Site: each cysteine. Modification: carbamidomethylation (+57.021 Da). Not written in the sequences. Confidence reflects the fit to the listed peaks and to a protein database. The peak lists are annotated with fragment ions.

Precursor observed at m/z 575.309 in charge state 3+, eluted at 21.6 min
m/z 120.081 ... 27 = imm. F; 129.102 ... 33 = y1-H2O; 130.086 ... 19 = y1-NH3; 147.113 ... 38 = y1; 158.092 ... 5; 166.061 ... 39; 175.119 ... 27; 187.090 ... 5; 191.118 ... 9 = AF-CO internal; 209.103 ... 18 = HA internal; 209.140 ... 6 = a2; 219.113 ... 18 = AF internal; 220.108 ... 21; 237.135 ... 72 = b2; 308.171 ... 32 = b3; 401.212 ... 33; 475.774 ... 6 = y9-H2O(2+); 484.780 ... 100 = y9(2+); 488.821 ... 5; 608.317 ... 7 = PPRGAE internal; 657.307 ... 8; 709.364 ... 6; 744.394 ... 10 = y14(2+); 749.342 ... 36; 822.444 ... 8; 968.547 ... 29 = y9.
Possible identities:
  VHAFVSDPPRGAETLK 0.90
Mods: none | Calculated mass: 1722.9053 Da | Bond coverage: 4 of 15 | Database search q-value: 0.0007 | Taxon: Caulobacter vibrioides | Measured neutral mass: 1722.905 Da | Residues whose order the peaks leave open: V1-H2, F4-D7, P8-L15

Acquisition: Taxonomy: Caulobacter vibrioides. The sample: strain: NA1000 derivative; material: cells; extract: anti-FLAG co-immunoprecipitation after formaldehyde crosslinking. Peptides were produced with trypsin as the protease. Precursors were fragmented using HCD; instrument: Q Exactive Plus.